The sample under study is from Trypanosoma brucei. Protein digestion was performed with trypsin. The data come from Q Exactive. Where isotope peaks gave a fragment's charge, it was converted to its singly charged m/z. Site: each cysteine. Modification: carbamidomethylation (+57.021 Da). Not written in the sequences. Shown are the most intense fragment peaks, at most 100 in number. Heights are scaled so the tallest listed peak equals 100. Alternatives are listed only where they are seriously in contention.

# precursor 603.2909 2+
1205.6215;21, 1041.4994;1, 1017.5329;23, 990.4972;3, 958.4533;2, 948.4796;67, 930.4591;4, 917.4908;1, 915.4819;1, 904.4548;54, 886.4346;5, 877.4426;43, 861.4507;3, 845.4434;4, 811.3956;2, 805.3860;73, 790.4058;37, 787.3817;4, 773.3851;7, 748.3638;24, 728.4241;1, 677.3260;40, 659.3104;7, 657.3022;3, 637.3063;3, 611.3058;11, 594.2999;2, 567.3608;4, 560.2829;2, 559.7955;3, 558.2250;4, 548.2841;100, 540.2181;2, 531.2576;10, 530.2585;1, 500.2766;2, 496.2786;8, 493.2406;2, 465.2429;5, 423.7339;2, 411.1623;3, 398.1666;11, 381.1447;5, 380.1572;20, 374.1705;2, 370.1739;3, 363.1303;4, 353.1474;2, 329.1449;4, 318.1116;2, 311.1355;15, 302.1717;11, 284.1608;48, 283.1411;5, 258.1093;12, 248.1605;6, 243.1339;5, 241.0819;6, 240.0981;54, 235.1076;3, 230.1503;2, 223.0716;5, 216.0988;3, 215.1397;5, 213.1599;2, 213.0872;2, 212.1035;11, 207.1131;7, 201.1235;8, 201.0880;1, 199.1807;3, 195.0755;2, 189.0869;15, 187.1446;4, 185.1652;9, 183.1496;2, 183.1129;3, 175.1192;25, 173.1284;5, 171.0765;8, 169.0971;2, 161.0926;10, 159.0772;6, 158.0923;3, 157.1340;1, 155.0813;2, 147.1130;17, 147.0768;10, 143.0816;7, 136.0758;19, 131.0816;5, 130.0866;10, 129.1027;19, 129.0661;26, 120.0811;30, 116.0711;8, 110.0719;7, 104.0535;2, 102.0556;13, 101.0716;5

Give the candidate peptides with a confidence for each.
EQASLEPFER [confident, 99%]

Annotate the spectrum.
175.1192 y1; 548.2841 y4; 677.3260 y5; 790.4058 y6; 877.4426 y7; 948.4796 y8; 258.1093 b2; 329.1449 b3; 158.0923 y1-17; 531.2576 y4-17; 659.3104 y5-18; 773.3851 y6-17; 530.2585 y9-17^2+; 240.0981 b2-18; 241.0819 b2-17; 311.1355 b3-18; 398.1666 b4-18; 102.0556 a1; 131.0816 int. AS-28; 159.0772 int. AS; 173.1284 int. SL-28; 183.1129 int. SL-18; 201.1235 int. SL; 215.1397 int. LE-28; 243.1339 int. LE; 374.1705 int. EPF; 101.0716 imm. Q; 120.0811 imm. F